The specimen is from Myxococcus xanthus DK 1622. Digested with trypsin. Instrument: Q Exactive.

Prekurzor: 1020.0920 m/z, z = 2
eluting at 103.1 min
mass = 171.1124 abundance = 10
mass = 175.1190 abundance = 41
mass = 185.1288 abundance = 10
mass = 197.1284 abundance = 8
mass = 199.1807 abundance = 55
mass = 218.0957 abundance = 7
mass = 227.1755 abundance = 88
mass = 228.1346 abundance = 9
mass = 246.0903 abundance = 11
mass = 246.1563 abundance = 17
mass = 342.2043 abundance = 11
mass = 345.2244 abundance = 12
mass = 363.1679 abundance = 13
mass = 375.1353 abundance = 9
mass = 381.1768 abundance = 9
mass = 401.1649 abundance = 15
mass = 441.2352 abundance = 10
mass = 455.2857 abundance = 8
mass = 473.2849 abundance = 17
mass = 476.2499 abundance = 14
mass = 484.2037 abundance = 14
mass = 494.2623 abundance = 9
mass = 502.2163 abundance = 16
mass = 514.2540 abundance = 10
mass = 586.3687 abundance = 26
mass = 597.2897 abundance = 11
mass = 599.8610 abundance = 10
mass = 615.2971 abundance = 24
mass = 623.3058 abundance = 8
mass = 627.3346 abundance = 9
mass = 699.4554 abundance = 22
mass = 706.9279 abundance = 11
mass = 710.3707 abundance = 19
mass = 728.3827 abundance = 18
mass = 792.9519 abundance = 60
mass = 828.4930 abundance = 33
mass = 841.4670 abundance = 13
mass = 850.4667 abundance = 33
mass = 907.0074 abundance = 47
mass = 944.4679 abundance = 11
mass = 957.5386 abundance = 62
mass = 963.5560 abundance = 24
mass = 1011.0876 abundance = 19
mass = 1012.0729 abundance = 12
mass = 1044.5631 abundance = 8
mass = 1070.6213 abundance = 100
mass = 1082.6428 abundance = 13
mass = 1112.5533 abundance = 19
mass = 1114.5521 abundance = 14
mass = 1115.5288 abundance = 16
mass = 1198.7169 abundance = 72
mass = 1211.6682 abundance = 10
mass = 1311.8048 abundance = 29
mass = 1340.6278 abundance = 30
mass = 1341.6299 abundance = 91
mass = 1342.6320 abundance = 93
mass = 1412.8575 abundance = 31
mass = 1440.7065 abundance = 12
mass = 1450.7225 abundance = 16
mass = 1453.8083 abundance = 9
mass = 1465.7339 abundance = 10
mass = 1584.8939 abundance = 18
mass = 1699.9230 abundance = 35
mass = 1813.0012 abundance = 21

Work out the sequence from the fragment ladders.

Precursor neutral mass is 2038.169 Da (m/z 1020.0920, charge state 2+).

y ions in order from the C-terminus, measured from water plus a proton (19.018):
y1 175.1190: +156.1012 = R
y2 246.1563: +71.0373 = A
y3 345.2244: +99.0681 = V
y4 473.2849: +128.0605 = Q
y5 586.3687: +113.0838 = L/I
y6 699.4554: +113.0867 = L/I
y7 828.4930: +129.0376 = E
y8 957.5386: +129.0456 = E
y9 1070.6213: +113.0827 = L/I
y10 1198.7169: +128.0956 = K
y11 1311.8048: +113.0879 = L/I
y12 1412.8575: +101.0527 = T
y14 1584.8939: +172.0364 = possibly D + G
y15 1699.9230: +115.0291 = D
y16 1813.0012: +113.0782 = L/I
Beyond the last y ion, up to the whole peptide (MH+): 226.18 = perhaps L/I + L/I

The b series goes from the N-terminus, and its starting value is a proton (1.007):
b2 227.1755: +226.1682 = perhaps L/I + L/I
b4 455.2857: +228.1102 = possibly D + L/I, or E + V, or M + P
b6 627.3346: +172.0489 = possibly D + G
b7 728.3827: +101.0481 = T
b8 841.4670: +113.0843 = L/I
b10 1082.6428: +241.1758 = possibly K + L/I
b(n) 1453.8083: +371.1655 = residues left unassigned

Combined: {226.1682}LD{172.0489}TLKLEELLQVAR. These steps give only the mass of each gap. Leu and Ile weigh the same, so both are written L.

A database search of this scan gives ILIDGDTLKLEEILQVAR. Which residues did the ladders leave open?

IL weighs 226.168, for the gap of 226.1682.
GD weighs 172.048, for the gap of 172.0489.
The whole peptide comes to 2038.167 Da, against 2038.169 measured.

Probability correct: 0.99
Fragment annotation:
171.1124 int VA
175.1190 y1
199.1807 a2
227.1755 b2
228.1346 int QV
246.1563 y2
342.2043 int LID
345.2244 y3
401.1649 int IDGD
455.2857 b4
473.2849 y4
586.3687 y5
599.8610 y10++
627.3346 b6
699.4554 y6
706.9279 y12++
710.3707 b7-H2O
728.3827 b7
792.9519 y14++
828.4930 y7
841.4670 b8
850.4667 y15++
907.0074 y16++
957.5386 y8
963.5560 y17++
1011.0876 parent-H2O++
1070.6213 y9
1082.6428 b10
1198.7169 y10
1311.8048 y11
1412.8575 y12
1453.8083 b13
1584.8939 y14
1699.9230 y15
1813.0012 y16